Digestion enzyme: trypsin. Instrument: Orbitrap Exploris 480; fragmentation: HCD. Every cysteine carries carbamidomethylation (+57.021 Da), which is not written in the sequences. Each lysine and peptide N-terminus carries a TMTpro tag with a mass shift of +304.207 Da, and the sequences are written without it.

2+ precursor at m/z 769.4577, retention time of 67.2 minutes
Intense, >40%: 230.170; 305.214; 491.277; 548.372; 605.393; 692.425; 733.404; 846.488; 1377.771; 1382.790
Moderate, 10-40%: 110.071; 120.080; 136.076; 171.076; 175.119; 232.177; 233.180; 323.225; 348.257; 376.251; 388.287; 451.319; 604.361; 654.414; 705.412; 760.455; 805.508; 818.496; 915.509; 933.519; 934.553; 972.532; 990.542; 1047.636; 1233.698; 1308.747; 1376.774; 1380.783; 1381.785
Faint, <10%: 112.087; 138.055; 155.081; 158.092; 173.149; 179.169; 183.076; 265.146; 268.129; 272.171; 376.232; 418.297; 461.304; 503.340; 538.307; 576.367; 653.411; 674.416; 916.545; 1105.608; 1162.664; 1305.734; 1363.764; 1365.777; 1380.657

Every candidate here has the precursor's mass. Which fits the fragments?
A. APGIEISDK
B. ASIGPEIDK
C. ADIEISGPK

Choose C, ADIEISGPK.

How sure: firm
Annotation: int GP at 155.081, whole tag at 305.214, a1 at 348.257, b1 at 376.251, y1 at 451.319, b2 at 491.277, y2 at 548.372, a3 at 576.367, b3 at 604.361, y3 at 605.393, y4-H2O at 674.416, y4 at 692.425, a4 at 705.412, b4 at 733.404, precursor-H2O^2+ at 760.455, y5 at 805.508, a5 at 818.496, b5 at 846.488, b6-H2O at 915.509, y6-H2O at 916.545, b6 at 933.519, y6 at 934.553, b7-H2O at 972.532, b7 at 990.542, y7 at 1047.636, y8 at 1162.664